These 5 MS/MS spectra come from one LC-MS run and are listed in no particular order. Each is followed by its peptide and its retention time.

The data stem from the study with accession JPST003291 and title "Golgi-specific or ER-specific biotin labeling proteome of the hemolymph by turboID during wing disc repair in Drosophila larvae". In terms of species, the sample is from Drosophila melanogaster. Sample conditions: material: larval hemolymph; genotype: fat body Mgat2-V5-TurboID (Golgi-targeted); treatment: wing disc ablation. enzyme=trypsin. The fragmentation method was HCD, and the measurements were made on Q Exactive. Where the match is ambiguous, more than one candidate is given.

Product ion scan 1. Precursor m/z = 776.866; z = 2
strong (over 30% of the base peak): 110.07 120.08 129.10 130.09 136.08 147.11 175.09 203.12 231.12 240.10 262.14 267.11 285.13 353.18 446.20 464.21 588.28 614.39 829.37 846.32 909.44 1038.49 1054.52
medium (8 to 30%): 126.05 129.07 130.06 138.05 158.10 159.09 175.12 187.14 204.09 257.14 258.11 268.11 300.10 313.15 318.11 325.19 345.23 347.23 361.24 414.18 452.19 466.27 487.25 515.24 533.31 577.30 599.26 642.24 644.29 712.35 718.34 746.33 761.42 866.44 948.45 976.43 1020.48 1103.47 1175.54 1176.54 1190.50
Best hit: MVFHEGQFLW[Oxidation]DK, probability 90%
Peak identities: H immonium = 110.07; F immonium = 120.08; y1-H2O = 129.10; y1-NH3 = 130.09; y1 = 147.11; W immonium = 159.09; a2 = 203.12; b2 = 231.12; int FH-CO = 257.14; y2 = 262.14; int HE = 267.11; int FH = 285.13; int W[Oxidation]D = 318.11; int FHE = 414.18; y3-H2O = 446.20; int HEGQ = 452.19; y3 = 464.21; a4 = 487.25; b4 = 515.24; y4 = 577.30; y9++ = 588.28; b5 = 644.29; b7 = 829.37; y7 = 909.44; b8 = 976.43; y8-H2O = 1020.48; y8 = 1038.49; y9 = 1175.54; y9 isotope = 1176.54
Recorded at 28.4 min

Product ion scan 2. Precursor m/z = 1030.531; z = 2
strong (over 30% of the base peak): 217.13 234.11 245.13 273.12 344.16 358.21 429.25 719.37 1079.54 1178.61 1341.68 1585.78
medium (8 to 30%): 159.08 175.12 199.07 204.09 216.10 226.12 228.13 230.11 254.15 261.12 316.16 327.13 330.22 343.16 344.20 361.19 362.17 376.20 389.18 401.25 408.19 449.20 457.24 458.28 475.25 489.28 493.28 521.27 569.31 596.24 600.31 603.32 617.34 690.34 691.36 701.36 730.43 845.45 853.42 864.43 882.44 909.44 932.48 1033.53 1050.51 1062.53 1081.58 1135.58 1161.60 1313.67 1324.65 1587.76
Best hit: KNFVQIDSFVYPFIAGTN, probability 99%
Peak identities: int GT = 159.08; y2-H2O = 216.10; int PF-CO = 217.13; b2-NH3 = 226.12; int VQ = 228.13; int AGT = 230.11; y2 = 234.11; int PF = 245.13; int YP = 261.12; y3-H2O = 273.12; y4-H2O = 344.16; int PFI = 358.21; int NFV = 361.19; y4 = 362.17; int YPF = 408.19; int PFIA = 429.25; int DSFV = 449.20; y5-H2O = 457.24; y5 = 475.25; b4 = 489.28; int YPFI = 521.27; b5-NH3 = 600.31; b5 = 617.34; y7-H2O = 701.36; y7 = 719.37; b6 = 730.43; b7 = 845.45; y8-H2O = 864.43; y8 = 882.44; b8 = 932.48; b9-NH3 = 1062.53; b9 = 1079.54; b10-NH3 = 1161.60; b10 = 1178.61; b11-NH3 = 1324.65; b11 = 1341.68; b13 = 1585.78
Recorded at 53.8 min

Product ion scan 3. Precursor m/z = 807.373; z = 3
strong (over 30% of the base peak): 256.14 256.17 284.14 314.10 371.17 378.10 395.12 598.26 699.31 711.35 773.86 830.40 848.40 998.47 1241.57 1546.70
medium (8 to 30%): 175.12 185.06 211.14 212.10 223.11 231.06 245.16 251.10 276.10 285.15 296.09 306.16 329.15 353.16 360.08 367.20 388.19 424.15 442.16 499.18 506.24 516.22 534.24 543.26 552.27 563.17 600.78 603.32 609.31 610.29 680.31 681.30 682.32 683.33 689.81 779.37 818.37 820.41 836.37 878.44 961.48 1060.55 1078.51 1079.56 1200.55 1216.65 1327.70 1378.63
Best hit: DDM[Oxidation]QGVVLPAHYEIHPWSYF, probability 99%
Peak identities: b2 = 231.06; int GVV = 256.17; int PAH = 306.16; b3-CH4SO = 314.10; y2 = 329.15; int PWS-H2O = 353.16; b3-H2O = 360.08; int PWS = 371.17; b3 = 378.10; b4-CH4SO = 442.16; b5-CH4SO = 499.18; int HYEI = 543.26; b5 = 563.17; int PAHYE = 598.26; y5-H2O = 681.30; y10++ = 689.81; y5 = 699.31; int PAHYEI = 711.35; y12++ = 773.86; y6-H2O = 818.37; y13++ = 830.40; y6 = 836.37; y8 = 1078.51; y9 = 1241.57; y10 = 1378.63; y12 = 1546.70
Recorded at 48.6 min

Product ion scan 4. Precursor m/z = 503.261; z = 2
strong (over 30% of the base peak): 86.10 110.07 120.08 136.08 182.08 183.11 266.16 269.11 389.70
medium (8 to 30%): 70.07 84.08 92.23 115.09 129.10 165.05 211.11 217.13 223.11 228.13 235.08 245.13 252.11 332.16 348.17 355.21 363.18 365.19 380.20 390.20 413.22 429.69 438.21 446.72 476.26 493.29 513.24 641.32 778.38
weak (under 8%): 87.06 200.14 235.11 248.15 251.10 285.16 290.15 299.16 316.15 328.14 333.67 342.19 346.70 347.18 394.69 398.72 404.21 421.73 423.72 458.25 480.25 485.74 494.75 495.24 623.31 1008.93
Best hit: LNHKPFSY, probability 99%
Peak identities: P immonium = 70.07; K-NH3 immonium = 84.08; L/I immonium = 86.10; N immonium = 87.06; H immonium = 110.07; F immonium = 120.08; Y immonium = 136.08; y1 = 182.08; a2 = 200.14; b2-NH3 = 211.11; int PF-CO = 217.13; b2 = 228.13; int FS = 235.11; int PF = 245.13; y2-H2O = 251.10; int NH = 252.11; int HK = 266.16; y2 = 269.11; int PFS = 332.16; b3-H2O = 347.18; b3-NH3 = 348.17; b3 = 365.19; int NHK = 380.20; y6++ = 389.70; b7-NH3++ = 404.21; y7-NH3++ = 438.21; y7++ = 446.72; b4-NH3 = 476.26; b4 = 493.29; prec-NH3++ = 494.75; y4 = 513.24; y5-H2O = 623.31; y5 = 641.32; y6 = 778.38
Recorded at 15.7 min

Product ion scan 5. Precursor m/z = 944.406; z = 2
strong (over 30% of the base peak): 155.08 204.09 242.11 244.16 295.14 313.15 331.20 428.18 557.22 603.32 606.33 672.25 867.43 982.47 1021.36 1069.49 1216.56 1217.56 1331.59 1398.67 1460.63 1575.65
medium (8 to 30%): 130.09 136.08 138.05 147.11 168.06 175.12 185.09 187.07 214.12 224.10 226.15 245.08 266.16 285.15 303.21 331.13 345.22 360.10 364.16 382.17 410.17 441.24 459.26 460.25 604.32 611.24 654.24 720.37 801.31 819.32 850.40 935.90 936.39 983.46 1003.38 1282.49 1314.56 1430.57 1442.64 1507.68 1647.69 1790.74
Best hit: PGSADEDFSDFNFQSPK, probability 99%
Peak identities: y1-NH3 = 130.09; y1 = 147.11; b2 = 155.08; int SP = 185.09; int AD = 187.07; a3 = 214.12; b3-H2O = 224.10; y2-H2O = 226.15; b3 = 242.11; y2 = 244.16; int DE = 245.08; a4 = 285.15; b4-H2O = 295.14; b4 = 313.15; int GSAD = 331.13; y3 = 331.20; int DED = 360.10; b5-H2O = 410.17; b5 = 428.18; y4-H2O = 441.24; y4 = 459.26; b6 = 557.22; y5 = 606.33; b7-H2O = 654.24; b7 = 672.25; y6 = 720.37; b8-H2O = 801.31; b8 = 819.32; y7 = 867.43; y8 = 982.47; b10 = 1021.36; y9 = 1069.49; y10 = 1216.56; y10 isotope = 1217.56; b12 = 1282.49; y11-NH3 = 1314.56; y11 = 1331.59; y12 = 1460.63; y13 = 1575.65; y16 = 1790.74
Recorded at 34.1 min